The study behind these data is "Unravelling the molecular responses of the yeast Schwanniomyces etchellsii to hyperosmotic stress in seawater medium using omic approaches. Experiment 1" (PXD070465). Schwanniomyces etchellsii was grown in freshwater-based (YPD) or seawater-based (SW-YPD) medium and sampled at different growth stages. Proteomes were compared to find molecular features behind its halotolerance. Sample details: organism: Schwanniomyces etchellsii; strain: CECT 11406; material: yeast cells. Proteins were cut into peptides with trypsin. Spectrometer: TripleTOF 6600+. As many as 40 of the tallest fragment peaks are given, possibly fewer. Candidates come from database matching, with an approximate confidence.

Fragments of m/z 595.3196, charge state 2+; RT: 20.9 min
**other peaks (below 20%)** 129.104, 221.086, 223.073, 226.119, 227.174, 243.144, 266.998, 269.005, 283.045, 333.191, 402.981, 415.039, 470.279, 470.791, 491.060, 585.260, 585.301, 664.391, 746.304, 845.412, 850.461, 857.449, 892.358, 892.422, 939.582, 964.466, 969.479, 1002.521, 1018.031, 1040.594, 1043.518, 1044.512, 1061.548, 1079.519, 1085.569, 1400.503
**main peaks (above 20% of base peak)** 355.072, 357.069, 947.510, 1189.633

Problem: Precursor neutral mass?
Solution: M = (m/z − 1.00728) × 2 = 1188.625 Da.

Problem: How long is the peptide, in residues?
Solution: Length: 10 residues.

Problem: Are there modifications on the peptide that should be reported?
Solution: No modifications to list.

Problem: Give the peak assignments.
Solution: y2 +WK = 333.191, y5 +FAL = 664.391, y7 +AD = 850.461, y8 +P = 947.510, y9 +N = 1061.548, b2 +KN = 243.144, b8 = 857.449, b9 +W = 1043.518, y1-H2O = 129.104, y9-NH3 = 1044.512, b2-NH3 = 226.119, parent = 1189.633

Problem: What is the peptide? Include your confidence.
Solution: KNPADFALWK
Assignment confidence: 99%

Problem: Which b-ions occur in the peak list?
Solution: b2, b8 and b9.

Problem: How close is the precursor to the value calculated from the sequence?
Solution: Calculation gives m/z 595.3218, hence an error of -3.8 ppm.

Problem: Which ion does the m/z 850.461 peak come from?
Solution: m/z 850.461 corresponds to y7, i.e. the last 7 residues (ADFALWK), charge 1+.

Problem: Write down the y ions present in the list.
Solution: y2, y5, y7, y8 and y9.